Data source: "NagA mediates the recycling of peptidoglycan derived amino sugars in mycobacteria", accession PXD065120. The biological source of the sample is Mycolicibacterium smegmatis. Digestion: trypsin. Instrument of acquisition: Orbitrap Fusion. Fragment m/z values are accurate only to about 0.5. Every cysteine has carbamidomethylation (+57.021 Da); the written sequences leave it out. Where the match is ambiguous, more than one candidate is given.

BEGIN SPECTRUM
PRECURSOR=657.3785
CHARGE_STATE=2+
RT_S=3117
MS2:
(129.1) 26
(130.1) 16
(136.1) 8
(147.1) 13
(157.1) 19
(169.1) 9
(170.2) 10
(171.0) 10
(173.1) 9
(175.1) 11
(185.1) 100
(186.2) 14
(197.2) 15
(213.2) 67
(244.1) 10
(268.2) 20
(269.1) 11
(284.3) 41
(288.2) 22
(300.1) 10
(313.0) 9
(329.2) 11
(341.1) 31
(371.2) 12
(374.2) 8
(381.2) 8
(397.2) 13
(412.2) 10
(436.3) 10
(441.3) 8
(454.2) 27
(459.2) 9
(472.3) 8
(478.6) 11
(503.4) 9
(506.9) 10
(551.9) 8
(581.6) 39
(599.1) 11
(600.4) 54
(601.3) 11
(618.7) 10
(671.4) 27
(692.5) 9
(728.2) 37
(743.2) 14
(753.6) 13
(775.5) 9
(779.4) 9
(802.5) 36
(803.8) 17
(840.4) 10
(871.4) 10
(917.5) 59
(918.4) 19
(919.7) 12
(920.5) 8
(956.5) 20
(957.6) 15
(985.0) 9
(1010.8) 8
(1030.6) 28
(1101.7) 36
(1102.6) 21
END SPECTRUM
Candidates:
1. VIALDMAPDKLK (99%)
PTMs: none
Mass error: -0.0 ppm
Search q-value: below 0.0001
Precursor neutral mass: 1312.742 Da
Order not fixed by the main ion series: V1-I2, D9-L11
Peak annotations: 185.1 -> a2+, 213.2 -> b2+, 917.5 -> y8+, 600.4 -> y5+, 284.3 -> b3+, 802.5 -> y7+, 1101.7 -> y10+, 1030.6 -> y9+, 671.4 -> y6+, 129.1 -> y1-H2O+, 1102.6 -> y10+ isotope, 918.4 -> y8+ isotope, 397.2 -> b4+, 147.1 -> y1+, 601.3 -> y5+ isotope, 459.2 -> y8++, 503.4 -> y4+